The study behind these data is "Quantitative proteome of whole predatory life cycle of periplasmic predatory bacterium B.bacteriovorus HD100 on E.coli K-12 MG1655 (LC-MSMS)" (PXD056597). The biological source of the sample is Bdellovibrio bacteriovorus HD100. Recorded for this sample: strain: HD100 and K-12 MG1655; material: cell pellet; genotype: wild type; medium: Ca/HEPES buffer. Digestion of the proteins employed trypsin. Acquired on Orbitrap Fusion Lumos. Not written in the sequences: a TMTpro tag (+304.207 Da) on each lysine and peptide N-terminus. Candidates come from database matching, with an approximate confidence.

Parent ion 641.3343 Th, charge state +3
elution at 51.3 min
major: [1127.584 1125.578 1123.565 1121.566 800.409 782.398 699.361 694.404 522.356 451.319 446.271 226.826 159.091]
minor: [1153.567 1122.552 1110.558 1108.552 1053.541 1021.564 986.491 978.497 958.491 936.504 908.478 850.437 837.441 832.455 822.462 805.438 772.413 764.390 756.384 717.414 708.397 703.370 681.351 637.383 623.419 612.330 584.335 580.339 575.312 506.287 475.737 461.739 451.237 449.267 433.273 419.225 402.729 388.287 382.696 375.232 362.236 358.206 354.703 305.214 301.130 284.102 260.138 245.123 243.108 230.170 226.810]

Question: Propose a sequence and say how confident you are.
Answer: GSYSTWNQGDAK
P(correct): 0.99

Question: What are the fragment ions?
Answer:
y1: 451.319
y2: 522.356
y3: 637.383
y4: 694.404
y5: 822.462
y6: 936.504
b1: 362.236
b2: 449.267
b3: 612.330
b4: 699.361
b5: 800.409
b6: 986.491
y5-NH3: 805.438
y5-H2O(2+): 402.729
b4-H2O: 681.351
b5-H2O: 782.398
a3: 584.335
a5: 772.413
a6: 958.491
imm. W: 159.091
tag ion: 305.214
Looks chimeric with: QFQEALSR/2 at m/z 641.86, with y3 375.232, y4 446.271, y5 575.312, b2 580.339, y6 703.370, b3 708.397, b4 837.441, y7 850.437, b5 908.478, b6 1021.564